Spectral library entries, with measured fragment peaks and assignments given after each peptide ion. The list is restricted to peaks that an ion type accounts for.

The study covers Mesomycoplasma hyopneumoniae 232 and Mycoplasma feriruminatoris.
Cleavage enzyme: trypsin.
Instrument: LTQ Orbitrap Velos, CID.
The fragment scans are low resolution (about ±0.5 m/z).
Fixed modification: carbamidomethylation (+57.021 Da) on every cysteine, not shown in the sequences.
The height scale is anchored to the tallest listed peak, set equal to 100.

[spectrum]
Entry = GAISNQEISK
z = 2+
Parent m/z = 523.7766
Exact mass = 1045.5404
m/z & Int. & Annotation \\
234.12 & 14 & y2 \\
242.15 & 9 & b3 \\
329.17 & 8 & b4 \\
347.21 & 9 & y3 \\
403.26 & 2 & y7 2+ \\
425.22 & 2 & b5-H2O \\
443.29 & 3 & b5 \\
450.95 & 15 & y8-H2O 2+ \\
459.83 & 100 & y8 2+ \\
476.28 & 14 & y4 \\
495.31 & 3 & y9 2+ \\
554.27 & 4 & b6-NH3 \\
571.32 & 3 & b6 \\
604.36 & 13 & y5 \\
718.41 & 29 & y6 \\
719.42 & 4 & y6 13C \\
785.45 & 5 & a8 \\
787.44 & 4 & y7-H2O \\
788.42 & 6 & y7-NH3 \\
796.41 & 8 & b8-NH3 \\
805.44 & 93 & y7 \\
806.42 & 14 & y7 13C \\
813.40 & 15 & b8 \\
814.45 & 2 & b8 13C \\
883.47 & 2 & b9-NH3 \\
Chance of being right: 99%

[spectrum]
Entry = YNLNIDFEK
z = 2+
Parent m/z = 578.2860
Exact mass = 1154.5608
m/z & Int. & Annotation \\
250.08 & 4 & a2 \\
258.11 & 3 & y2-H2O \\
261.06 & 13 & b2-NH3 \\
276.15 & 4 & y2 \\
278.04 & 53 & b2 \\
373.16 & 5 & b3-H2O \\
391.13 & 11 & b3 \\
392.23 & 3 & b3 13C \\
423.19 & 16 & y3 \\
424.28 & 3 & y3 13C \\
488.23 & 21 & b4-NH3 \\
489.22 & 4 & b4-NH3 13C \\
505.18 & 12 & b4 \\
538.24 & 60 & y4 \\
539.22 & 13 & y4 13C \\
590.29 & 3 & a5 \\
601.29 & 13 & b5-NH3 \\
602.27 & 3 & b5-NH3 13C \\
618.43 & 8 & b5 \\
619.52 & 3 & b5 13C \\
651.31 & 53 & y5 \\
652.34 & 14 & y5 13C \\
716.34 & 5 & b6-NH3 \\
733.32 & 4 & b6 \\
748.38 & 5 & y6-NH3 \\
765.36 & 83 & y6 \\
766.34 & 29 & y6 13C \\
861.47 & 3 & y7-NH3 \\
878.46 & 100 & y7 \\
879.45 & 38 & y7 13C \\
880.44 & 3 & b7 \\
975.43 & 9 & y8-NH3 \\
976.54 & 3 & y8-NH3 13C \\
992.57 & 14 & y8 \\
993.48 & 7 & y8 13C \\
Chance of being right: 99%

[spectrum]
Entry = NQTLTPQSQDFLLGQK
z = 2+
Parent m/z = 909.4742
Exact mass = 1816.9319
m/z & Int. & Annotation \\
326.13 & 6 & b3-H2O \\
332.17 & 4 & y3 \\
344.18 & 3 & b3 \\
439.21 & 9 & b4-H2O \\
445.21 & 7 & y4 \\
457.29 & 2 & b4 \\
540.20 & 10 & b5-H2O \\
558.25 & 16 & b5 or y5 \\
630.94 & 11 & y11 2+ \\
681.53 & 6 & y12 2+ \\
705.56 & 5 & y6 \\
766.50 & 2 & b7-NH3 \\
779.55 & 10 & y14-H2O 2+ \\
788.60 & 4 & y14 2+ \\
820.52 & 6 & y7 \\
870.51 & 3 & b8 \\
948.47 & 2 & y8 \\
1035.60 & 8 & y9 \\
1036.56 & 5 & y9 13C \\
1163.66 & 4 & y10 \\
1260.66 & 100 & y11 \\
1261.65 & 48 & y11 13C \\
1344.71 & 3 & y12-NH3 \\
1361.72 & 29 & y12 \\
1362.80 & 16 & y12 13C \\
1456.87 & 2 & y13-H2O \\
1474.88 & 7 & y13 \\
1475.75 & 4 & y13 13C \\
1486.82 & 3 & b13 \\
1487.77 & 2 & b13 13C \\
1575.82 & 6 & y14 \\
1576.84 & 5 & y14 13C \\
Chance of being right: 99%

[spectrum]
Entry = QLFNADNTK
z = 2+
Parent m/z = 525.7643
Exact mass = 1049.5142
m/z & Int. & Annotation \\
214.09 & 8 & a2 \\
224.14 & 21 & b2-H2O \\
242.08 & 8 & b2 \\
248.22 & 9 & y2 \\
362.19 & 31 & y3 \\
371.27 & 9 & b3-H2O \\
372.16 & 16 & b3-NH3 \\
389.16 & 9 & b3 \\
405.30 & 46 & y7 2+ \\
460.28 & 5 & y4-NH3 \\
477.23 & 60 & y4 \\
478.21 & 10 & y4 13C \\
486.28 & 25 & b4-NH3 \\
487.41 & 4 & b4-NH3 13C \\
548.28 & 62 & y5 \\
549.33 & 11 & y5 13C \\
556.31 & 12 & b5-H2O \\
557.28 & 47 & b5-NH3 \\
558.28 & 10 & b5-NH3 13C \\
644.35 & 5 & y6-H2O \\
645.31 & 22 & y6-NH3 \\
646.32 & 8 & y6-NH3 13C \\
662.35 & 76 & y6 \\
663.39 & 15 & y6 13C \\
671.32 & 39 & b6-H2O \\
785.40 & 13 & b7-H2O \\
791.46 & 5 & y7-H2O \\
792.37 & 13 & y7-NH3 \\
793.35 & 6 & y7-NH3 13C \\
809.40 & 100 & y7 \\
810.41 & 27 & y7 13C \\
886.40 & 8 & b8-H2O \\
887.49 & 8 & b8-NH3 \\
Chance of being right: 99%

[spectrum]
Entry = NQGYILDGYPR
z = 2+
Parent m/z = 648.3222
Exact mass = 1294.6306
m/z & Int. & Annotation \\
226.02 & 10 & b2-NH3 \\
243.07 & 21 & b2 \\
272.12 & 23 & y2 or a3 \\
283.07 & 6 & b3-NH3 \\
300.06 & 17 & b3 \\
435.17 & 22 & y3 or a4 \\
446.20 & 11 & b4-NH3 \\
463.13 & 20 & b4 \\
492.24 & 38 & y4 \\
493.20 & 6 & y4 13C \\
548.24 & 7 & a5 \\
558.28 & 6 & b5-H2O \\
559.32 & 11 & b5-NH3 \\
576.31 & 17 & b5 \\
582.45 & 11 & y10-H2O 2+ \\
591.40 & 11 & y10 2+ \\
607.25 & 61 & y5 \\
608.30 & 17 & y5 13C \\
672.29 & 10 & b6-NH3 \\
720.37 & 100 & y6 \\
721.33 & 21 & y6 13C \\
804.39 & 12 & b7 \\
833.43 & 81 & y7 \\
834.45 & 23 & y7 13C \\
844.44 & 6 & b8-NH3 \\
996.50 & 23 & y8 \\
997.51 & 8 & y8 13C \\
1007.50 & 8 & b9-NH3 \\
1024.51 & 11 & b9 \\
1053.53 & 91 & y9 \\
1054.54 & 42 & y9 13C \\
Chance of being right: 99%